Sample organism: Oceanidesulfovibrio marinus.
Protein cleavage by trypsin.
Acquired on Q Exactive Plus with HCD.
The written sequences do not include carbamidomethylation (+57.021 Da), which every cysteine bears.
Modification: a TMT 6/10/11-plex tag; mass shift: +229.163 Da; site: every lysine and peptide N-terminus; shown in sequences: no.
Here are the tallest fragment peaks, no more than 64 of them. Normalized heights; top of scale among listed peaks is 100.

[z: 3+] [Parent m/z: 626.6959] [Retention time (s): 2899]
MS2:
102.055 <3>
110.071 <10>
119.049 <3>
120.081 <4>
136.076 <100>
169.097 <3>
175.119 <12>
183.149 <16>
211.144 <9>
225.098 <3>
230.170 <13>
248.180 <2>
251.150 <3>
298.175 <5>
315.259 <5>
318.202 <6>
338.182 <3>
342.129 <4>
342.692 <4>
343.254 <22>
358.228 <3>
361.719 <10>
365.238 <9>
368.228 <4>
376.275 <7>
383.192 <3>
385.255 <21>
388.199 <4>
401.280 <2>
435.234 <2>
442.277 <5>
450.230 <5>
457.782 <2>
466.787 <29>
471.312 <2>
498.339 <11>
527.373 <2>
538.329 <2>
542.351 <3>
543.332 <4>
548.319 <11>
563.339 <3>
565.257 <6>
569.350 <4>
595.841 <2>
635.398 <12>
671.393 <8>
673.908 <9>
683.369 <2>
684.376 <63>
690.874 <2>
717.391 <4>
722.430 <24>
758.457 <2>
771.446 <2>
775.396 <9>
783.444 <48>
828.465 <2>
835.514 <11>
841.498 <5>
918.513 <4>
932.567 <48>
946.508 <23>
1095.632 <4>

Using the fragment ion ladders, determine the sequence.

The 3+ precursor ion, m/z 626.6959, has neutral mass 1877.066 Da.

The y-ion series, read from the C-terminus, with a start of 19.018 (water plus a proton):
y1 175.119: +156.101 = R
y3 385.255: +210.136 = a gap that fits L/I + P (order open)
y4 498.339: +113.084 = L/I
y5 635.398: +137.059 = H
y6 722.430: +87.032 = S
y7 835.514: +113.084 = L/I
y8 932.567: +97.053 = P
y9 1095.632: +163.065 = Y
What is left from the last y ion to MH+: 782.44 = a stretch that the mass alone does not identify

With a proton (1.007) as the starting point, the b ladder from the N-terminus reads:
b1 343.254: +342.247 = L/I with the terminal +229.16
b3 569.350: +226.096 = a gap that fits E + P (order open)
b4 684.376: +115.026 = D
b5 783.444: +99.068 = V
b6 946.508: +163.064 = Y

Result: L[226.096 Da]DVYPLSHL[210.136 Da]R, incomplete where a mass is shown. L = Leu or Ile.

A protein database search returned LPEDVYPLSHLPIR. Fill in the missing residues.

The gap of 226.096 is PE, calculated 226.095.
The gap of 210.136 is PI, calculated 210.137.
Calculated mass 1877.061 Da; observed 1877.066 Da.

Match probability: 99%
Peak labels:
* 102.055 = imm E
* 110.071 = imm H
* 136.076 = imm Y
* 175.119 = y1
* 183.149 = PL-28 internal
* 211.144 = PL internal
* 225.098 = SH internal
* 230.170 = tag ion
* 251.150 = HL internal
* 298.175 = PLS internal
* 315.259 = a1
* 318.202 = y5^2
* 338.182 = LSH internal
* 342.129 = PED internal
* 343.254 = b1
* 361.719 = y6^2
* 368.228 = y3-17
* 385.255 = y3
* 435.234 = PLSH internal
* 457.782 = y8-18^2
* 466.787 = y8^2
* 498.339 = y4
* 548.319 = y9^2
* 569.350 = b3
* 635.398 = y5
* 684.376 = b4
* 690.874 = b10^2
* 722.430 = y6
* 783.444 = b5
* 835.514 = y7
* 918.513 = a6
* 932.567 = y8
* 946.508 = b6
* 1095.632 = y9